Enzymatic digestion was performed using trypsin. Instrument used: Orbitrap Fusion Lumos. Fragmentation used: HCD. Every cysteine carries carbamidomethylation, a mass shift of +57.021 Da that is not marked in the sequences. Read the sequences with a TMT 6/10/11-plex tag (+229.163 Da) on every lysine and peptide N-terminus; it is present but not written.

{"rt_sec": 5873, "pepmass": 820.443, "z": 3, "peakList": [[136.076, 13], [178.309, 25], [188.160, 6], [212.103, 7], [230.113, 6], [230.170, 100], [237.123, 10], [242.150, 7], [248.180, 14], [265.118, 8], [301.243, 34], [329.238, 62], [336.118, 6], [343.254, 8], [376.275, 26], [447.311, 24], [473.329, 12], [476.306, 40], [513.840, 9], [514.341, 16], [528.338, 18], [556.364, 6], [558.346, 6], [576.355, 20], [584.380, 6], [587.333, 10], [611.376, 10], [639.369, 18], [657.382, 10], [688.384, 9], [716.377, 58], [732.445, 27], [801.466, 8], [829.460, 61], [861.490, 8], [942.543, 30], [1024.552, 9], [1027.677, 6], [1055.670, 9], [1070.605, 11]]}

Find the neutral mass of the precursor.
Take the m/z, subtract 1.00728, multiply what remains by 3, and you get 2458.307 Da.

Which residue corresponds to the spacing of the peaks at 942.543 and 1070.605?
Delta = 128.062; match: glutamine (Q) (residue mass 128.059).

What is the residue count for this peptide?
18 residues in total.

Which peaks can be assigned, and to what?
[(136.076, "immonium Y"), (212.103, "int. QT-H2O"), (230.113, "int. QT"), (230.170, "whole tag"), (237.123, "int. TY-CO"), (242.150, "int. IQ"), (265.118, "int. TY"), (301.243, "a1"), (329.238, "b1"), (376.275, "y1"), (447.311, "y2"), (558.346, "y3-H2O"), (576.355, "y3"), (587.333, "b4"), (688.384, "a5"), (716.377, "b5"), (732.445, "y5"), (801.466, "a6"), (829.460, "b6"), (861.490, "y6"), (942.543, "b7"), (1024.552, "y7"), (1070.605, "b8")]

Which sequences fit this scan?
VSGNELIQTYTYEGVEAK
Confidence in the match: firm, 99%

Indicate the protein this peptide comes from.
Fatty acid-binding protein, intestinal (Fabp2, P55050), residues 109 to 126.

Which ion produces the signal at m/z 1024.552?
Assignment for m/z 1024.552: y7, i.e. the last 7 residues (YEGVEAK), charge 1+.

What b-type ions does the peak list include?
b1, b4, b5, b6, b7 and b8.

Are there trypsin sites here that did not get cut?
Zero.